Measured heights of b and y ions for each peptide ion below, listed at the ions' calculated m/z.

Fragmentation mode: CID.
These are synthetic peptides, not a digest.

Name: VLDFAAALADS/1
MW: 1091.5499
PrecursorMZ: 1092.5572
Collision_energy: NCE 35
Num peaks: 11
405.198 10 y4
476.235 30 y5
546.292 20 b5
547.272 30 y6
617.329 90 b6
618.309 20 y7
688.366 420 b7
765.378 10 y8
801.451 819 b8
872.488 999 b9
987.515 579 b10

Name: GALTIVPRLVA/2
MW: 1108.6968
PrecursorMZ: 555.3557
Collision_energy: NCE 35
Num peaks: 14
242.150 30 b3
343.198 100 b4
434.784 30 y8 2+
456.282 290 b5
458.309 30 y4
461.298 190 b9 2+
491.326 70 y9 2+
510.832 999 b10 2+
652.403 20 b7
654.430 669 y6
767.514 200 y7
808.504 20 b8
868.561 100 y8
921.588 80 b9

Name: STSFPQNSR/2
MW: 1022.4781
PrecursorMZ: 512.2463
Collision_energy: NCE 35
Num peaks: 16
175.119 20 y1
189.087 80 b2
262.151 20 y2
276.119 20 b3
301.156 200 y5 2+
374.690 90 y6 2+
376.194 30 y3
418.206 170 y7 2+
423.187 100 b4
468.730 20 y8 2+
504.252 240 y4
601.305 999 y5
648.299 10 b6
748.374 120 y6
762.342 10 b7
835.406 250 y7

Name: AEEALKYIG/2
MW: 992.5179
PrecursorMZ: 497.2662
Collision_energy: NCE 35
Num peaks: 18
189.123 82 y2
201.087 246 b2
330.130 98 b3
332.705 344 y6 2+
352.187 98 y3
397.226 49 y7 2+
401.167 147 b4
403.208 98 b7 2+
459.750 999 b8 2+
461.748 65 y8 2+
480.282 328 y4
514.251 229 b5
593.366 213 y5
642.346 147 b6
664.403 197 y6
793.445 377 y7
805.409 802 b7
918.493 65 b8

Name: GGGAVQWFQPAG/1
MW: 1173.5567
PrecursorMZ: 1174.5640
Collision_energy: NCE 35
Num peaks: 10
470.236 10 b6
656.315 110 b7
705.336 50 y6
803.383 250 b8
833.394 80 y7
931.442 999 b9
932.462 50 y8
1028.495 40 b10
1060.521 10 y10
1099.532 210 b11

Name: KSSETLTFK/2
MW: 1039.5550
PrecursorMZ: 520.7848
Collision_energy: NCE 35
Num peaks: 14
216.134 210 b2
294.181 30 y2
303.166 30 b3
395.229 50 y3
413.221 10 y7 2+
432.209 20 b4
508.313 30 y4
609.361 90 y5
646.341 20 b6
738.403 130 y6
747.388 20 b7
825.435 999 y7
894.457 40 b8
912.467 10 y8